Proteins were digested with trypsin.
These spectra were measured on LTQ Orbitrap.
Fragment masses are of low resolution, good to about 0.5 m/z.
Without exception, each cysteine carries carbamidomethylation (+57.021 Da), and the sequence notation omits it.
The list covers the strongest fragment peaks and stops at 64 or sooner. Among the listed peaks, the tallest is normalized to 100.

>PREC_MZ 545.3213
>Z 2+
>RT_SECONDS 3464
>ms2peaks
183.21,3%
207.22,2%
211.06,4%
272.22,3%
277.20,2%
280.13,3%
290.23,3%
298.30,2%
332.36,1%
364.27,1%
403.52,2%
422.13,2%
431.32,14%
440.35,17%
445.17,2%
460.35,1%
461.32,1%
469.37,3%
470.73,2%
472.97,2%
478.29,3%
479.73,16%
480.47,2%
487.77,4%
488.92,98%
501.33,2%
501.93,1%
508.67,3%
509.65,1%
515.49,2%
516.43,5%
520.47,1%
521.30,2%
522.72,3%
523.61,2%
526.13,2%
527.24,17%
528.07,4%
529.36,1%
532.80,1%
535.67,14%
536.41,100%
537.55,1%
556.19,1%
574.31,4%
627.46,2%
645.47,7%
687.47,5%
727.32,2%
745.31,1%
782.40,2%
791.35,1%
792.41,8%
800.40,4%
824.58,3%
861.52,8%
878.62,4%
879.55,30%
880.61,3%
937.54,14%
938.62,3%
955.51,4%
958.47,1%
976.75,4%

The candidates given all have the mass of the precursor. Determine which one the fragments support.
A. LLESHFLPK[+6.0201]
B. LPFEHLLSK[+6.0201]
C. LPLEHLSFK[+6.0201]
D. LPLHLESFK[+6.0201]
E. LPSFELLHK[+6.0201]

Answer: E (LPSFELLHK[+6.0201]).

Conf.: near certain
Labelled peaks:
y2: 290.23
y4: 516.43
y5: 645.47
y6: 792.41
y7: 879.55
y7^2: 440.35
y8: 976.75
y8^2: 488.92
b2: 211.06
b4: 445.17
b5: 574.31
b6: 687.47
b7: 800.40
b8: 937.54
y2-H2O: 272.22
y5-H2O: 627.46
y7-H2O: 861.52
y7-H2O^2: 431.32
y8-H2O^2: 479.73
b3-H2O: 280.13
a2: 183.21
parent-H2O^2: 536.41
y7 isotope: 880.61
b8 isotope: 938.62